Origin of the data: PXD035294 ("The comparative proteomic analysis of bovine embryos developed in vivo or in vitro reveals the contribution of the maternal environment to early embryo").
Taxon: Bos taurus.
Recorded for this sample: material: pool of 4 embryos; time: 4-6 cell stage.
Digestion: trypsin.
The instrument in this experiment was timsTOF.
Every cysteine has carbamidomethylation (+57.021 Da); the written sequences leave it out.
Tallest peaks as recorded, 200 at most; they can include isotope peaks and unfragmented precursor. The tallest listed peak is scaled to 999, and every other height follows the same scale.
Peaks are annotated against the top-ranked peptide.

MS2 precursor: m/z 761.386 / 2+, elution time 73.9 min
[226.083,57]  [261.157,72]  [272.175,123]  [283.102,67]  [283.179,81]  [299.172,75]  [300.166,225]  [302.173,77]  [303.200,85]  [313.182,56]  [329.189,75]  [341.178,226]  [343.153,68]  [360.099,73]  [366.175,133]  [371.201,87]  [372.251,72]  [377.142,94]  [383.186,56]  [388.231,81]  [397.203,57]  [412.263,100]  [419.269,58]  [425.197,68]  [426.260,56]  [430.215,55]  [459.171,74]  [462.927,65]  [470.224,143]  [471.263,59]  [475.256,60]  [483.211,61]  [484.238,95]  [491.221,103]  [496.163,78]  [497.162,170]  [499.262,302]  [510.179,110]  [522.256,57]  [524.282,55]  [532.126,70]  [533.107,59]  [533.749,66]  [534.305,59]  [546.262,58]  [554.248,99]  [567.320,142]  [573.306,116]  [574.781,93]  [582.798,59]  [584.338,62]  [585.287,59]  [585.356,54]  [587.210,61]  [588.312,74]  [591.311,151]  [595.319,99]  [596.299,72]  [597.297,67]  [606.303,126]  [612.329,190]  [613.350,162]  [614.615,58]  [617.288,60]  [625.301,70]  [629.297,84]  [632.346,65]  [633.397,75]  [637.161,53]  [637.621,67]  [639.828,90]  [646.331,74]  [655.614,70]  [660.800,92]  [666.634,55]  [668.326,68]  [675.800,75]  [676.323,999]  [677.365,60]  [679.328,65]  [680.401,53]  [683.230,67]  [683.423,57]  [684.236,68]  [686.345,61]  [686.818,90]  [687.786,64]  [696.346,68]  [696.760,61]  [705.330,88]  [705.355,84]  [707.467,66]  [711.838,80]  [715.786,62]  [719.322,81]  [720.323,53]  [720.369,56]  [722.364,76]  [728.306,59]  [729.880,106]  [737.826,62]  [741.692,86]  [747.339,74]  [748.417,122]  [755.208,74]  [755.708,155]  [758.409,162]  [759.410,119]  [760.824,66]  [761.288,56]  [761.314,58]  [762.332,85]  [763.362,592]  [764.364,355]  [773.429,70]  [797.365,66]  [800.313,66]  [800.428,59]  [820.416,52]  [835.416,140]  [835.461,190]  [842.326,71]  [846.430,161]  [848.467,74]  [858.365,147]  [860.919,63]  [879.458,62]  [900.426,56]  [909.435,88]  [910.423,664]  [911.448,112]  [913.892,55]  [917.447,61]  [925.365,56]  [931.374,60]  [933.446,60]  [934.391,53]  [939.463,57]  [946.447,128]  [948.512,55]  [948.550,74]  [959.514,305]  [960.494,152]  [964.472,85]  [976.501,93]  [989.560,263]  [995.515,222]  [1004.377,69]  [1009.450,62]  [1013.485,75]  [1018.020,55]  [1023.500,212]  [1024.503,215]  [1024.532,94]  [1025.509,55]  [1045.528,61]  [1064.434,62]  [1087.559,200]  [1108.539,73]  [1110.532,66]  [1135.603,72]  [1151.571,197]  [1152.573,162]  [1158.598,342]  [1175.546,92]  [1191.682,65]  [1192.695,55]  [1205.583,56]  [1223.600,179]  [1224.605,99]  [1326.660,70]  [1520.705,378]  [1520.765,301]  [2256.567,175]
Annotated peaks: y4+ = 522.256, y6+ +PG = 676.323, y7+ +S = 763.362, y8+ +F = 910.423, y9+ +L = 1023.500, y10+ +Q = 1151.571, b2+ +LW = 300.166, b3+ +A = 371.201, b4+ +Q = 499.262, b7+ +LFS = 846.430, y6-CH4SO+ = 612.329, y10-CH4SO+ = 1087.559, y11-CH4SO+ = 1158.598, y11-NH3+ = 1205.583, b5-NH3+ = 595.319, a2+ = 272.175, a4+ = 471.263, AQL internal = 313.182, SPGV internal = 341.178, PGVE internal = 383.186, y7+ iso1 = 764.364, y9+ iso1 = 1024.503, y9+ iso2 = 1025.509, y10+ iso1 = 1152.573
Possible identities:
#1 LWAQLFSPGVEM(ox)K, probability 99%
Modifications: oxidation on M12 | Monoisotopic mass: 1520.7697 Da | Protein's organism: Bos taurus | Residues whose order the peaks leave open: L1-W2, P8-G9, V10-K13